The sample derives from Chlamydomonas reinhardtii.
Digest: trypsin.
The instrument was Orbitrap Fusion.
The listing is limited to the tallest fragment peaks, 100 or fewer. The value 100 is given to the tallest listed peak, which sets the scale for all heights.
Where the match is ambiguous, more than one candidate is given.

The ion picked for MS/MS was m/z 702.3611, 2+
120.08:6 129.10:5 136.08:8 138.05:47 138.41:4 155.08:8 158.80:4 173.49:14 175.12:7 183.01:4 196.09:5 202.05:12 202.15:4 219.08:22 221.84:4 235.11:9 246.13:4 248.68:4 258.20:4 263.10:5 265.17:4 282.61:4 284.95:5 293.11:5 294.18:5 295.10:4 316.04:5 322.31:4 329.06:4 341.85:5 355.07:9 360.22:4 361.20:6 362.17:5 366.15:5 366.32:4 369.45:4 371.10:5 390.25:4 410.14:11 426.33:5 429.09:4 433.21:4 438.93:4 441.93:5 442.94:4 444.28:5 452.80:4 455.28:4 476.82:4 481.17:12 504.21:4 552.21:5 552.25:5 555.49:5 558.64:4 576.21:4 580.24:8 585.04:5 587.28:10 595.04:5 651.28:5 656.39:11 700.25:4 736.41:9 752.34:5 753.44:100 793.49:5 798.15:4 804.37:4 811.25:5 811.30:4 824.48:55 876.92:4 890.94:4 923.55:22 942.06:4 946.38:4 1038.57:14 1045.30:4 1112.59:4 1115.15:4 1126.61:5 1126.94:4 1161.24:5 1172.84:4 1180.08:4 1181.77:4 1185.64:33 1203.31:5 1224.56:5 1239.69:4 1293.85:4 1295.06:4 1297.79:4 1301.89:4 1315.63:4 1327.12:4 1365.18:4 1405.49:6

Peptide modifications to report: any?
Yes. What should be reported: oxidation on M2.

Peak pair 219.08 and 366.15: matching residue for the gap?
The spacing of 147.07 matches phenylalanine (F), whose residue mass is 147.07.

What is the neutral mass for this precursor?
Neutral mass: 1402.708 Da; formula: (m/z − 1.00728) × 2.

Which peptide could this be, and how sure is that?
1. AM[Oxidation]FDVAPPVVWR [99%]

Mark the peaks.
| m/z | ion |
|---|---|
| 120.08 | imm. F |
| 155.08 | b2-64 |
| 175.12 | y1 |
| 219.08 | b2 |
| 235.11 | internal-FD-28 |
| 263.10 | internal-FD |
| 294.18 | internal-PPV |
| 361.20 | y2 |
| 362.17 | internal-FDV |
| 366.15 | b3 |
| 410.14 | internal-M[Oxidation]FD |
| 433.21 | internal-FDVA |
| 481.17 | b4 |
| 552.25 | a5 |
| 580.24 | b5 |
| 587.28 | b6-64 |
| 651.28 | b6 |
| 656.39 | y5 |
| 736.41 | y6-17 |
| 753.44 | y6 |
| 824.48 | y7 |
| 923.55 | y8 |
| 1038.57 | y9 |
| 1185.64 | y10 |

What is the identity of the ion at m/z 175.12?
m/z 175.12 is identified as y1, representing the last residue (R), charge 1+.

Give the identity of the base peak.
You are looking at y6 at m/z 753.44, which corresponds to the last 6 residues (PPVVWR), charge 1+.

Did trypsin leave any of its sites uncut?
No missed sites.